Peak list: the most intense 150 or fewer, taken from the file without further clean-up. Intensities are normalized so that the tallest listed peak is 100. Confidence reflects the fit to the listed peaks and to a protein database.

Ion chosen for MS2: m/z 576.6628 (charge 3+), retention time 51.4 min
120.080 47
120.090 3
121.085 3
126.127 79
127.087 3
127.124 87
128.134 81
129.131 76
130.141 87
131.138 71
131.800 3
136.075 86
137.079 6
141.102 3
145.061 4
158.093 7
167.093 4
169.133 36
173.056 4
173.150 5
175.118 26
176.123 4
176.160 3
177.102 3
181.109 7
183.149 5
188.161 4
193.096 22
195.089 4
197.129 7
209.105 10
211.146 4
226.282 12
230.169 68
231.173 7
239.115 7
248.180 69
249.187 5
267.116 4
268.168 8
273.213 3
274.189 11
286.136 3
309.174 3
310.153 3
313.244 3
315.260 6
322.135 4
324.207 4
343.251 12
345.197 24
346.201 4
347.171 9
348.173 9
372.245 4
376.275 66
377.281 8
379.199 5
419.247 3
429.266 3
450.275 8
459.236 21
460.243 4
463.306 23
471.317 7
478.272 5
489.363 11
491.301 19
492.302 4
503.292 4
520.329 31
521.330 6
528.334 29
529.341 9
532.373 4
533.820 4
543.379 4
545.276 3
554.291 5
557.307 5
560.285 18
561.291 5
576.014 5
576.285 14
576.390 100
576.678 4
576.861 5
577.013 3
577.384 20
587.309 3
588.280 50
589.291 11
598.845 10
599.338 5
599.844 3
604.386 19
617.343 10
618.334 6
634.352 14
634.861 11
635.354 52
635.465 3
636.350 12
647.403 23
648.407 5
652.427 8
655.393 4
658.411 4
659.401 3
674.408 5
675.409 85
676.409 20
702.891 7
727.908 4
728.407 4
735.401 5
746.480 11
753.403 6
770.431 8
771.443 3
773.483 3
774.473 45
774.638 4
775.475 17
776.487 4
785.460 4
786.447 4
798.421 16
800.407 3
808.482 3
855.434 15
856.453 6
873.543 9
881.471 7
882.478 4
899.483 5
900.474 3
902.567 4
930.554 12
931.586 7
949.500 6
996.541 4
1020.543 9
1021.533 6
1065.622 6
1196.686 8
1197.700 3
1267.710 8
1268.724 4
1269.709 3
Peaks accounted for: y1 376.275 | y2 463.306 | y3 520.329 | y4 635.354 | y5 798.421 | y6 855.434 | b1 343.251 | b2 471.317 | b3 528.334 | b4 675.409 | b5 774.473 | b6 873.543 | b7 930.554 | y3-NH3 503.292 | y4-H2O 617.343 | y4-NH3 618.334 | y4-H2O 2+ 309.174 | a1 315.260 | a4 647.403 | a5 746.480 | a7 902.567 | GS internal 145.061 | N(deam)G internal 173.056 | imm(F) 120.080 | imm(Y) 136.075 | tag ion 230.169 | reporter 126.127 | reporter 127.124 | reporter 128.134 | reporter 129.131 | reporter 130.141 | reporter 131.138 | imm(F) isotope 121.085 | imm(Y) isotope 137.079 | tag ion isotope 231.173 | y1 isotope 377.281 | y3 isotope 521.330 | b3 isotope 529.341 | a4 isotope 648.407 | b4 isotope 676.409 | b5 isotope 775.475
Shortlist: {"(tmt)-LQGFVVGYN(deam)GSK(tmt)": "99%"}
Modified residues: a TMT 6/10/11-plex tag on the N-terminus, deamidation on N9 and a TMT 6/10/11-plex tag on K12
Calculated monoisotopic mass: 1726.9660 Da
Backbone bonds with an ion: 11 of 11
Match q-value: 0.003
Species: Homo sapiens
Neutral mass: 1726.967 Da

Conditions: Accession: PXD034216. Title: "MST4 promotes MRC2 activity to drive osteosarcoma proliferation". Organism of origin: Homo sapiens. Sample conditions: strain: SaOS-2; material: osteosarcoma cells; tmt mix: MST4 overexpression and empty vector control, three replicates each. The protein sample was treated with trypsin for digestion. Note that the data were acquired on Orbitrap Fusion with HCD fragmentation.